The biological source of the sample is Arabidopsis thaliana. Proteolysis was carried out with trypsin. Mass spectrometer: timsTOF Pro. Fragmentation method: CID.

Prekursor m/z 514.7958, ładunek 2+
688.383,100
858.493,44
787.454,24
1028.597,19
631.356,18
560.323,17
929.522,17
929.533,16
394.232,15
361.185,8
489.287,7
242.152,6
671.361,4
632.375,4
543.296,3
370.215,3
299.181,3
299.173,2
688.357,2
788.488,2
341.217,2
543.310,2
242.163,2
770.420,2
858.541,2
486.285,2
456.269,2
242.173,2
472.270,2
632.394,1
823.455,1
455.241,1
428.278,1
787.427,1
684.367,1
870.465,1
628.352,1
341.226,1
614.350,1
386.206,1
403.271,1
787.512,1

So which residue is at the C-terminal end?
Arginine [R].

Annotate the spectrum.
  361.185 y3+
  489.287 y4+
  560.323 y5+
  631.356 y6+
  688.383 y7+
  787.454 y8+
  394.232 y8++
  858.493 y9+
  929.522 y10+
  242.152 b3+
  341.217 b4+
  543.296 y5-NH3+
  671.361 y7-NH3+
  770.420 y8-NH3+
  456.269 y10-H2O++
  1028.597 precursor+
  299.173 internal-AAVG
  386.206 internal-AKGE

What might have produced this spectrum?
VAAVGAAKGER
Conf.: confident